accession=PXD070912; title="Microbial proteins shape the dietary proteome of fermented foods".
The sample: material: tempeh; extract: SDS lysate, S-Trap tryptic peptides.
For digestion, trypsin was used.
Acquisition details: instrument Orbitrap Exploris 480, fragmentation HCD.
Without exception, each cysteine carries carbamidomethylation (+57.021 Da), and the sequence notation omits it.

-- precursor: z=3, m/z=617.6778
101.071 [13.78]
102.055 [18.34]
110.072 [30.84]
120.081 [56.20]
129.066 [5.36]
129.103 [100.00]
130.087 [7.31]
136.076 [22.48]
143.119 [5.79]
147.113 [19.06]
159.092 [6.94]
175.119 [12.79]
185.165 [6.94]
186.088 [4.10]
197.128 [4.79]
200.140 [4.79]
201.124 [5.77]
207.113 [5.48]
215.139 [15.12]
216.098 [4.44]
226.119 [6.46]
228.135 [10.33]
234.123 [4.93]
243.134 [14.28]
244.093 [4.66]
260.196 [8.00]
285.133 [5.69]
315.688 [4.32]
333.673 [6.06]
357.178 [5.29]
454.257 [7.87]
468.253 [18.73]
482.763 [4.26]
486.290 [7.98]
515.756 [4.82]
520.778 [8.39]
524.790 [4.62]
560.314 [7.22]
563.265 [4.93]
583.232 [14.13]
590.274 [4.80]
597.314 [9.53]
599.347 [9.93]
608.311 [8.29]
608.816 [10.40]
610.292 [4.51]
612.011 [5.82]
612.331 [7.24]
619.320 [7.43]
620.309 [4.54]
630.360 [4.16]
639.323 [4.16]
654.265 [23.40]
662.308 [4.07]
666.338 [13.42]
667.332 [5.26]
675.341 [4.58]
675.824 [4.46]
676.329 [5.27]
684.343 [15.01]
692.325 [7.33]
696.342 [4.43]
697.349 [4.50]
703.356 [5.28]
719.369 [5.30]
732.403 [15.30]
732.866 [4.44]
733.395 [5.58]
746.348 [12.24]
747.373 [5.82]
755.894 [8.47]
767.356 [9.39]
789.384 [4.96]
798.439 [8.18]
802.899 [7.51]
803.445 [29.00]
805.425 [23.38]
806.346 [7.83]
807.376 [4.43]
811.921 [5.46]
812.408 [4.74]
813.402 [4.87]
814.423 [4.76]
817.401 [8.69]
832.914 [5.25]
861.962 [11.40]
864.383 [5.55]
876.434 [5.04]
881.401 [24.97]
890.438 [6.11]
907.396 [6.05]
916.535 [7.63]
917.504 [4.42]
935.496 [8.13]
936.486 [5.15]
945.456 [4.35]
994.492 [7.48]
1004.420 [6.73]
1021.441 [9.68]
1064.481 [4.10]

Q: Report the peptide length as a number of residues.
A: It has 17 residues.

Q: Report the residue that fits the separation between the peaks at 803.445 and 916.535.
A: The match is leucine or isoleucine (L/I): gap 113.090, residue mass 113.084.

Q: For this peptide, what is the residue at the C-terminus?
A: It is lysine (K).

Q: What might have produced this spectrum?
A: KIVNLDDHIALACAGLK, probability 99%

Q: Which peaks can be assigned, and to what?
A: immonium H 110.072; y1-H2O 129.103; y1-NH3 130.087; y1 147.113; y2 260.196; b8 2+ 468.253; b9 2+ 524.790; b10 2+ 560.314; precursor-NH3 3+ 612.011; y6 619.320; y7 732.403; y14-NH3 2+ 747.373; y14 2+ 755.894; b7 798.439; y8 803.445; y15 2+ 805.425; y16 2+ 861.962; y9 916.535; b8 935.496
Another precursor seems to contribute: HFLAQSFNTNEDTAEK, 3+, precursor 617.96. Ions: b2 285.133; y5 563.265; b5 597.314; b6 684.343; y8 907.396; b8 945.456; y9 1021.441